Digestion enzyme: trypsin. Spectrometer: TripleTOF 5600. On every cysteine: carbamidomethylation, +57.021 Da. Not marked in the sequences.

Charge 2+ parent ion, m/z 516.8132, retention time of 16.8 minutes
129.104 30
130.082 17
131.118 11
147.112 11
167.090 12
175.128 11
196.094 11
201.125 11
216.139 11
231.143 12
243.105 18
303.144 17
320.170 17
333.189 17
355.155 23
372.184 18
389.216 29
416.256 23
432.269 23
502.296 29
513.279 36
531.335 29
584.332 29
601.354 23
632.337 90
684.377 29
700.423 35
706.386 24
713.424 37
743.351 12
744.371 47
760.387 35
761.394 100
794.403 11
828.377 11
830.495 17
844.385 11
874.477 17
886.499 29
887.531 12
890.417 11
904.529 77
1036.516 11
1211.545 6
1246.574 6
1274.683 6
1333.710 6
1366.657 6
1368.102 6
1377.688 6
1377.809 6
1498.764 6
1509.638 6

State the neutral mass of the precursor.
With 1.00728 as the proton mass, (m/z − 1.00728) × 2 = 1031.612 Da.

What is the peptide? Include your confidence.
KGFVVINQK (almost certain, 99%)

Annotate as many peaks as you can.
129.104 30 ?
130.082 17 ?
131.118 11 ?
147.112 11 y1
167.090 12 ?
175.128 11 ?
196.094 11 ?
201.125 11 ?
216.139 11 ?
231.143 12 ?
243.105 18 ?
303.144 17 ?
320.170 17 ?
333.189 17 b3
355.155 23 ?
372.184 18 y3-NH3
389.216 29 y3
416.256 23 ?
432.269 23 b4
502.296 29 y4
513.279 36 ?
531.335 29 b5
584.332 29 y5-NH3
601.354 23 y5
632.337 90 ?
684.377 29 ?
700.423 35 y6
706.386 24 ?
713.424 37 ?
743.351 12 ?
744.371 47 ?
760.387 35 ?
761.394 100 ?
794.403 11 ?
828.377 11 ?
830.495 17 ?
844.385 11 ?
874.477 17 ?
886.499 29 b8
887.531 12 ?
890.417 11 ?
904.529 77 y8
1036.516 11 ?
1211.545 6 ?
1246.574 6 ?
1274.683 6 ?
1333.710 6 ?
1366.657 6 ?
1368.102 6 ?
1377.688 6 ?
1377.809 6 ?
1498.764 6 ?
1509.638 6 ?

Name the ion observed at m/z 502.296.
m/z 502.296 = y4; the last 4 residues (INQK), charge 1+.

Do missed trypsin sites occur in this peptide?
Cleavage did not occur after K1; the total is 1.

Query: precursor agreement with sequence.
Theory gives m/z 516.8137; the error is then -0.9 ppm.

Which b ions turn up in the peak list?
b3, b4, b5 and b8.